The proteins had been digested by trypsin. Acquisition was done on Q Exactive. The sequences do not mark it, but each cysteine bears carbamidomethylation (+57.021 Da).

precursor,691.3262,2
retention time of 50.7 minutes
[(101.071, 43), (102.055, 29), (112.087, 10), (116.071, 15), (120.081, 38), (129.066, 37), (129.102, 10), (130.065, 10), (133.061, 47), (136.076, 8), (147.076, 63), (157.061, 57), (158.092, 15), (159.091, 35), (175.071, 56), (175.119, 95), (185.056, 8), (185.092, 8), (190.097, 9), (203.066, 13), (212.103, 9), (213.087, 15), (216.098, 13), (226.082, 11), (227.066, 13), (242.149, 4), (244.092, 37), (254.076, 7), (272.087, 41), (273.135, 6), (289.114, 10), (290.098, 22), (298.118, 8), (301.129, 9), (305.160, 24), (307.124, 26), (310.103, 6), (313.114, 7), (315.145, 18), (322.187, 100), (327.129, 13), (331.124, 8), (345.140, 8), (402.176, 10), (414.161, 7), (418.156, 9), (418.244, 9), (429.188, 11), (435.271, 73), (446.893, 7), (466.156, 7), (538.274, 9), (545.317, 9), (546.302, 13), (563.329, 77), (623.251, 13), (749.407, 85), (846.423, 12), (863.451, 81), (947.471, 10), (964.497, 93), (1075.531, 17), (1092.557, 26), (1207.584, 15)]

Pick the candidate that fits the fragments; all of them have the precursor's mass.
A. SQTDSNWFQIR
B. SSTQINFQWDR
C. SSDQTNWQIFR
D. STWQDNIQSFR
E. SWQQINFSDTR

(C)
b and y ion matches: 5 for A, 3 for B, 12 for C, 2 for D and 2 for E.

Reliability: 0.99
Peak assignments:
- 101.071: immonium Q
- 112.087: immonium R-NH3
- 120.081: immonium F
- 147.076: a2
- 157.061: b2-H2O
- 158.092: y1-NH3
- 159.091: immonium W
- 175.071: b2
- 175.119: y1
- 185.056: internal SD-H2O
- 203.066: internal SD
- 216.098: internal TN
- 242.149: internal QI
- 244.092: internal DQ
- 272.087: b3-H2O
- 273.135: internal NW-CO
- 290.098: b3
- 301.129: internal NW
- 305.160: y2-NH3
- 313.114: internal SDQ-H2O
- 315.145: internal WQ
- 322.187: y2
- 327.129: internal DQT-H2O
- 331.124: internal SDQ
- 345.140: internal DQT
- 402.176: internal TNW
- 418.156: b4
- 418.244: y3-NH3
- 429.188: internal NWQ
- 435.271: y3
- 538.274: y8-NH3++
- 545.317: y4-H2O
- 546.302: y4-NH3
- 563.329: y4
- 749.407: y5
- 846.423: y6-NH3
- 863.451: y6
- 947.471: y7-NH3
- 964.497: y7
- 1075.531: y8-NH3
- 1092.557: y8
- 1207.584: y9